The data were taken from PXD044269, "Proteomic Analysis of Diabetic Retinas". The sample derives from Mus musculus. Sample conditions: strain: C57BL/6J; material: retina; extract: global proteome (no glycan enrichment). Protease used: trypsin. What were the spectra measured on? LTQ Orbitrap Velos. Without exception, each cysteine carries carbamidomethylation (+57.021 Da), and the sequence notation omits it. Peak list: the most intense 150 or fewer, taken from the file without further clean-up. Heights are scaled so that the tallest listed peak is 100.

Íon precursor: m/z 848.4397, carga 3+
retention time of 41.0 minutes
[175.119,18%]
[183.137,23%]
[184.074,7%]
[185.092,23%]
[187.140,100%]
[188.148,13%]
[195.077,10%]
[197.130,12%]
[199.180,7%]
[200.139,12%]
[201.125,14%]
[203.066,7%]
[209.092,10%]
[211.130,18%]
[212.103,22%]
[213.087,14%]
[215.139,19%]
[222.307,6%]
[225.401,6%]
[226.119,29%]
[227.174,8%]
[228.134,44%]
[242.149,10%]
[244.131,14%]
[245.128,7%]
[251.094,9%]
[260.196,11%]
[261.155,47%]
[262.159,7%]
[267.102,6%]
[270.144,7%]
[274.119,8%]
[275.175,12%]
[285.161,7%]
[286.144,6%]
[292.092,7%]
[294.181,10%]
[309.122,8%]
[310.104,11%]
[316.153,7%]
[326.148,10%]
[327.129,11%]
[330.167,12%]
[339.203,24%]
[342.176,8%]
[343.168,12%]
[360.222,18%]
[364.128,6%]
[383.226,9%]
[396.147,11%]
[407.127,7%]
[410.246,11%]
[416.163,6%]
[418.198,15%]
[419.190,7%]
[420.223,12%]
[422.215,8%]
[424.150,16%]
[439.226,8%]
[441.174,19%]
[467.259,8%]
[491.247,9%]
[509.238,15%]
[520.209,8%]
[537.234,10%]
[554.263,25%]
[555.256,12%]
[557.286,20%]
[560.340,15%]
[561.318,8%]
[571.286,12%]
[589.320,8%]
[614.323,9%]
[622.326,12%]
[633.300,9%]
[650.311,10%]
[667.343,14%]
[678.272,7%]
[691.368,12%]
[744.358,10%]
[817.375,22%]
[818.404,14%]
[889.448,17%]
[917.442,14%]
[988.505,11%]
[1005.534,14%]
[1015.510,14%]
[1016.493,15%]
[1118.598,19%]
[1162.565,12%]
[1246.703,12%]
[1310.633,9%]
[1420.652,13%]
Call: DPNNLLNDWSQKLNSLMSLVNK
Confidence in the match: 0.99
Theoretical neutral mass: 2542.2850 Da; Intensity explained: 28%; Bonds covered: 11 of 21; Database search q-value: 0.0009; Protein: 26S proteasome non-ATPase regulatory subunit 12 (Psmd12, Q9D8W5); Organism: Mus musculus; Residues whose order the peaks leave open: D1-P2, N7-Q11, K12-L13, N14-L16, S18-L19, N21-K22
Assigned peaks:
- y2, 261.16
- b5, 554.26
- a2, 185.09
- b4, 441.17
- y3, 360.22
- b4-NH3, 424.15
- y5, 560.34
- y9, 1005.53
- y2-NH3, 244.13
- b6, 667.34
- b2, 213.09
- b14-NH3++, 818.40
- y11, 1246.70
- y6, 691.37
- y9-NH3, 988.51
- b3-NH3, 310.10
- b3, 327.13
- b5-NH3, 537.23
- internal PNN, 326.15
- b6-NH3, 650.31
- b2-H2O, 195.08
- b3-H2O, 309.12
- internal NNL, 342.18
- y2 13C, 262.16